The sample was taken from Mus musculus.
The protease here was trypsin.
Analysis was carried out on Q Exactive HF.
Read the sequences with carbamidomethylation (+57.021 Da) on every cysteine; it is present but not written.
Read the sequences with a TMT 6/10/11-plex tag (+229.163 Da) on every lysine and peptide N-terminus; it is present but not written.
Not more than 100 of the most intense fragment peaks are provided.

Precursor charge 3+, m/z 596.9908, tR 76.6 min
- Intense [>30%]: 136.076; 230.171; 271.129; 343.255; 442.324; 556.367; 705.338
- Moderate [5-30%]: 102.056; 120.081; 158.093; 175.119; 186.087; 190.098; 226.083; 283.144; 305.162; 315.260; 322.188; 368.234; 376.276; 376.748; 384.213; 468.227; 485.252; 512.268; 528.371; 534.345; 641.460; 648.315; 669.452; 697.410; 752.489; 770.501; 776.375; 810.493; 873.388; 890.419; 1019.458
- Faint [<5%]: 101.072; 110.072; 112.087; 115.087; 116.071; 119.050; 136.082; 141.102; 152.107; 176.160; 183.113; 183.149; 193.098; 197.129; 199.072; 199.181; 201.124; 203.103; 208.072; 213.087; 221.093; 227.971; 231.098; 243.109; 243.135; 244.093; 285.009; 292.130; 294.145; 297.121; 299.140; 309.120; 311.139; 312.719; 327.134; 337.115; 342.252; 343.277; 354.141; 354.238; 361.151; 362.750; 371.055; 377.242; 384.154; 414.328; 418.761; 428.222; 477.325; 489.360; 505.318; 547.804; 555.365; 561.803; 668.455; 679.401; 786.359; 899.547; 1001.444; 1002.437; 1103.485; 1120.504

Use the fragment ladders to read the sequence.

Taking the precursor at m/z 596.9908 with its charge of 3+, we get a neutral mass of 1787.951 Da.

y ions read from the C-terminal end; the starting point is water plus a proton (19.018):
y1 175.119: +156.101 = R
y2 322.188: +147.069 = F
y3 485.252: +163.064 = Y
y4 648.315: +163.063 = Y
y5 705.338: +57.023 = G
y6 776.375: +71.037 = A
y7 890.419: +114.044 = N
y8 1019.458: +129.039 = E
y9 1120.504: +101.046 = T
Remaining mass between the last y ion and MH+: 668.45 = an unread stretch

b series | from N-terminus | start H+ (1.007):
b1 343.255: +342.248 = L/I with the terminal +229.16
b2 442.324: +99.069 = V
b3 556.367: +114.043 = N
b4 669.452: +113.085 = L/I
b5 770.501: +101.049 = T
b6 899.547: +129.046 = E

Result: IVNLTENAGYYFR, 1787.941 Da (calculated). The mass differences alone cannot distinguish L from I.

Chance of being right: 99%
Peaks accounted for: 556.367 (b3); 136.076 (immonium Y); 343.255 (b1); 230.171 (tag ion); 442.324 (b2); 705.338 (y5); 669.452 (b4); 175.119 (y1); 315.260 (a1); 485.252 (y3); 120.081 (immonium F); 890.419 (y7); 305.162 (y2-NH3); 158.093 (y1-NH3); 102.056 (immonium E); 283.144 (internal-YF-CO); 641.460 (a4); 528.371 (a3); 776.375 (y6); 752.489 (b5-H2O); 1019.458 (y8); 770.501 (b5); 468.227 (y3-NH3); 648.315 (y4); 186.087 (internal-NA); 873.388 (y7-NH3); 226.083 (internal-EN-H2O); 322.188 (y2); 899.547 (b6); 1002.437 (y8-NH3); 243.109 (internal-NAG); 311.139 (internal-YF); 221.093 (internal-GY); 292.130 (internal-AGY); 193.098 (internal-GY-CO); 414.328 (a2); 213.087 (internal-TE-H2O); 231.098 (internal-TE); 327.134 (internal-YY); 299.140 (internal-YY-CO); 1120.504 (y9); 244.093 (internal-EN); 112.087 (immonium R-NH3); 384.154 (internal-GYY); 1001.444 (y8-H2O); 1103.485 (y9-NH3); 203.103 (internal-TE-CO)